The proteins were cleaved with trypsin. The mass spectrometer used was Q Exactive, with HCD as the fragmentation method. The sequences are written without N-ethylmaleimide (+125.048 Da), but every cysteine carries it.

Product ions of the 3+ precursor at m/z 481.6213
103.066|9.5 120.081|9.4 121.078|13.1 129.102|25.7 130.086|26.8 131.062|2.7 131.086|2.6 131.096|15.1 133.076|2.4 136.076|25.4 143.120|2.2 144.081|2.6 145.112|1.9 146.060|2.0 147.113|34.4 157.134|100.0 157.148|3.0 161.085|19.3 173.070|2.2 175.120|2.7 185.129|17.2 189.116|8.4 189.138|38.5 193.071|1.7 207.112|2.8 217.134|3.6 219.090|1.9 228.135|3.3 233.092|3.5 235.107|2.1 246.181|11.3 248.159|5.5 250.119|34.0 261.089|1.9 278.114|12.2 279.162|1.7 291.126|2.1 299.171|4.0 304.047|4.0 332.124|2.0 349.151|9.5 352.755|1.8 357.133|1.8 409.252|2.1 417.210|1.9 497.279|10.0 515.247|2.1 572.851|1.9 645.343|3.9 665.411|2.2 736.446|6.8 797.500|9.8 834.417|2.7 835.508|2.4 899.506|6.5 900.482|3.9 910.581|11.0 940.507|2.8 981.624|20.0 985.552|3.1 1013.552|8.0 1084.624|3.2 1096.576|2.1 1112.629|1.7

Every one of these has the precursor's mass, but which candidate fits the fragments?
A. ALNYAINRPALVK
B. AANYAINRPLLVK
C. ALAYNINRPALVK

ALNYAINRPALVK, candidate A. Matching b and y ions: 9 for A, 2 for B and 6 for C.

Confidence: 0.99
Annotated peaks:
* 147.113 = y_1
* 246.181 = y_2
* 797.500 = y_7
* 910.581 = y_8
* 981.624 = y_9
* 572.851 = y_10²⁺
* 185.129 = b_2
* 299.171 = b_3
* 1013.552 = b_9
* 129.102 = y_1-H2O
* 130.086 = y_1-NH3
* 157.134 = a_2
* 985.552 = a_9
* 207.112 = int(YA-CO)
* 228.135 = int(LN)
* 235.107 = int(YA)
* 250.119 = int(NY-CO)
* 278.114 = int(NY)
* 349.151 = int(NYA)
* 136.076 = immonium Y